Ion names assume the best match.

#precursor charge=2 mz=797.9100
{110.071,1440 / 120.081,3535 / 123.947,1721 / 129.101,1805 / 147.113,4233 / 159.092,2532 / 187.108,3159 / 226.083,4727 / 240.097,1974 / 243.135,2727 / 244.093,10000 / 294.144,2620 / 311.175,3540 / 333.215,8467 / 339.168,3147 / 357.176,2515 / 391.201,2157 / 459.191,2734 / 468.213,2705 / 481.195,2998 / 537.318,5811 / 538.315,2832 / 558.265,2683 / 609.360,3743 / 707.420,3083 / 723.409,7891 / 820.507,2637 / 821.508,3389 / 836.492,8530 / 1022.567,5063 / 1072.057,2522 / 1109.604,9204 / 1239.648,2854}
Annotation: y(1)-H2O at 129.101; y(1) at 147.113; Imm-W at 159.092; b(2)-H2O at 226.083; internal-LE at 243.135; b(2) at 244.093; y(2) at 333.215; b(3)-H2O at 339.168; b(3) at 357.176; b(4)-H2O at 468.213; y(4) at 609.360; y(5) at 723.409; y(6) at 836.492; y(7) at 1022.567; y(8) at 1109.604
Rank 1: ENLESWLNYLK(cm)K
Est. probability: 75%
Observed mass: 1593.805 Da

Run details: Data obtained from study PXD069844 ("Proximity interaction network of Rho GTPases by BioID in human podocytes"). The sample material stems from Homo sapiens. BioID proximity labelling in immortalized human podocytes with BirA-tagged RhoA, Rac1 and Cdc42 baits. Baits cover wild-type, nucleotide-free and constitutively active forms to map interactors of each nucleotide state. Conditions of this sample: material: immortalized podocytes, streptavidin pulldown. Proteins were digested with trypsin. Acquisition was done on Orbitrap Fusion.